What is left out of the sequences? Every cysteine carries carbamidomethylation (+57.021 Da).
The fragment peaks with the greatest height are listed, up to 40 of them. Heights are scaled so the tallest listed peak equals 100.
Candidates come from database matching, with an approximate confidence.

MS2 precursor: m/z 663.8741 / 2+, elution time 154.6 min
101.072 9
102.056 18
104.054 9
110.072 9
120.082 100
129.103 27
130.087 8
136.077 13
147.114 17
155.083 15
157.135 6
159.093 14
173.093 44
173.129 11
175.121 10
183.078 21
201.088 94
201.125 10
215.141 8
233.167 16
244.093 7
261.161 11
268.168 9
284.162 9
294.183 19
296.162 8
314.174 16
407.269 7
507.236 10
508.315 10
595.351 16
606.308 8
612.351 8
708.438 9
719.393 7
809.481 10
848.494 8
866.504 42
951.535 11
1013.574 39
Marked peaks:
y1 +K	147.114
y2 +F	294.183
y3 +L	407.269
y4 +T	508.315
y5 +S	595.351
y6 +L	708.438
y7 +T	809.481
y8 +G	866.504
y9 +F	1013.574
b2 +EA	201.088
b3 +I	314.174
y1-18	129.103
y1-17	130.087
y8-18	848.494
b2-18	183.078
b3-18	296.162
a1	102.056
a2	173.093
LS-28 internal	173.129
LS internal	201.125
TL internal	215.141
IF-28 internal	233.167
IF internal	261.161
imm. F	120.082
Proposed peptide: EAIFGTLSTLFK
Estimated probability: 99%
Other candidates: none
Modifications: none | Chemical formula: C63H99N13O18 | Monoisotopic mass: 1325.7231 Da | Intensity explained: 79% | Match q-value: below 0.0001 | From protein: Histidine--tRNA ligase, mitochondrial (HTS1, Q5AJX0) | Species: Candida albicans | Stretches of unproven order: E1-A2

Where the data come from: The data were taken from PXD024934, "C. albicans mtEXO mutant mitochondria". The biological material was derived from Candida albicans. Conditions of this sample: material: isolated mitochondria; extract: FASP trypsin digest. Proteins were cut into peptides with trypsin. Fragmentation: HCD; instrument: LTQ Orbitrap Elite.